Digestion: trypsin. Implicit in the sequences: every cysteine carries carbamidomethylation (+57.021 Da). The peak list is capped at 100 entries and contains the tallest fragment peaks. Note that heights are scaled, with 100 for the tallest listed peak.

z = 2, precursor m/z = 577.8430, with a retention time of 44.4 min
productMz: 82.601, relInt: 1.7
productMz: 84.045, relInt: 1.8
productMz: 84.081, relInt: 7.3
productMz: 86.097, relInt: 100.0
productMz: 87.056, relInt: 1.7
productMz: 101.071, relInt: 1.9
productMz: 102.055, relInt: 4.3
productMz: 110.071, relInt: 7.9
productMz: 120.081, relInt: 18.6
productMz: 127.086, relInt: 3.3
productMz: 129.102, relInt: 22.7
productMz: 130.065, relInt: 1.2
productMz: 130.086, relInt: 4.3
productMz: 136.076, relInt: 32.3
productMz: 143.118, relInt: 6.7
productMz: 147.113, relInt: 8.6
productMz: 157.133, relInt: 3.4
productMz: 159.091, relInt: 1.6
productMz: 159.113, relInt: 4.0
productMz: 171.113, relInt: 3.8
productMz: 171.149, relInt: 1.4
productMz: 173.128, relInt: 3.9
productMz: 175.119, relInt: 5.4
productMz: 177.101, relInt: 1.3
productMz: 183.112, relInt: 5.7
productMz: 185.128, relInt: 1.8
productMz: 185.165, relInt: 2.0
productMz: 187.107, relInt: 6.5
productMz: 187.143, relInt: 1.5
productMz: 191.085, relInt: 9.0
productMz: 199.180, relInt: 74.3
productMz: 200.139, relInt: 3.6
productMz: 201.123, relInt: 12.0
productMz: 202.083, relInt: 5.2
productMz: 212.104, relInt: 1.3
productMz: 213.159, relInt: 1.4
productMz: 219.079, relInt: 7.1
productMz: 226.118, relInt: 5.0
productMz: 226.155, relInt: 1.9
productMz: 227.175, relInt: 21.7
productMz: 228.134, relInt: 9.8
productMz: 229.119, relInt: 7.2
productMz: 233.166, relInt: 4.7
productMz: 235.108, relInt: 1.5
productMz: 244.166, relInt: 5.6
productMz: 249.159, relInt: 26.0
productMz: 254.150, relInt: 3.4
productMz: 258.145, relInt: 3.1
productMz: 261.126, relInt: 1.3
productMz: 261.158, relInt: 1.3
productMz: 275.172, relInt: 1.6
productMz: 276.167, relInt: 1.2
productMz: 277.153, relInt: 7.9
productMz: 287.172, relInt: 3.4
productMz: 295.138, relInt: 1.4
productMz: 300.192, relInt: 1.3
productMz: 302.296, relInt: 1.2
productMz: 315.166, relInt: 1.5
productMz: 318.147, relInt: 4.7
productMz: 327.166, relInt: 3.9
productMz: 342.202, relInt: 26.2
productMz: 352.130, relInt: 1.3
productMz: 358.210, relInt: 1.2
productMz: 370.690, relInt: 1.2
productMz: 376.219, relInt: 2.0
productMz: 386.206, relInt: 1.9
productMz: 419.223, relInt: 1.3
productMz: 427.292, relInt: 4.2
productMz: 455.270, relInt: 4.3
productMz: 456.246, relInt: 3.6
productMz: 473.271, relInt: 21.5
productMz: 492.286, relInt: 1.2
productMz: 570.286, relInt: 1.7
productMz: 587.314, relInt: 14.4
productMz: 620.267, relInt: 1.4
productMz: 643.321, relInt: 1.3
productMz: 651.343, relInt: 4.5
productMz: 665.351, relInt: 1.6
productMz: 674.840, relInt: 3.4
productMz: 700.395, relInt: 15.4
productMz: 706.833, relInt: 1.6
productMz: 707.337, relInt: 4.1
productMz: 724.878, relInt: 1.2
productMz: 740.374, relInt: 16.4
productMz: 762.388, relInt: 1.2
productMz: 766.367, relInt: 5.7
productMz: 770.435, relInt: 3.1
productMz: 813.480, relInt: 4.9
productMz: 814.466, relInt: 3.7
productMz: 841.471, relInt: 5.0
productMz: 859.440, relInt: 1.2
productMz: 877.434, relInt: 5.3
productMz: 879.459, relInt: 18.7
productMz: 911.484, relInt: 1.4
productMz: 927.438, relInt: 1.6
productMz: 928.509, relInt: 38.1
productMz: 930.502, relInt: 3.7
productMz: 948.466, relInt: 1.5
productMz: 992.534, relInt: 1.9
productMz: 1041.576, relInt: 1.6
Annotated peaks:
84.045 → immonium Q-NH3
84.081 → immonium K-NH3
86.097 → immonium L/I
87.056 → immonium N
101.071 → immonium Q
129.102 → y1-H2O
130.086 → y1-NH3
147.113 → y1
199.180 → a2
200.139 → int. IN-CO
201.123 → int. ID-CO
212.104 → int. NP
227.175 → b2
228.134 → int. IN
229.119 → int. ID
258.145 → y2-NH3
275.172 → y2
327.166 → int. PTQ
342.202 → b3
358.210 → y3-H2O
376.219 → y3
456.246 → y4-NH3
473.271 → y4
570.286 → y5-NH3
587.314 → y5
700.395 → y6
813.480 → y7
911.484 → y8-NH3
928.509 → y8
Putative peptide: LIDIINPTQK
Match confidence: 0.99
Mods: none
Elemental formula: C52H91N13O16
Error: +0.7 ppm
Share of listed intensity explained: 57%
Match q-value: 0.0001
Observed mass: 1153.671 Da
Residues the ladder does not order: none
Likely interfering peptide: M(ox)AVGFM(ox)LAHPYGFTR/3 at m/z 577.28, with y1 175.119, b2 219.079, y2 276.167, b3 318.147, y5 643.321, y6 740.374, y7 877.434, y8 948.466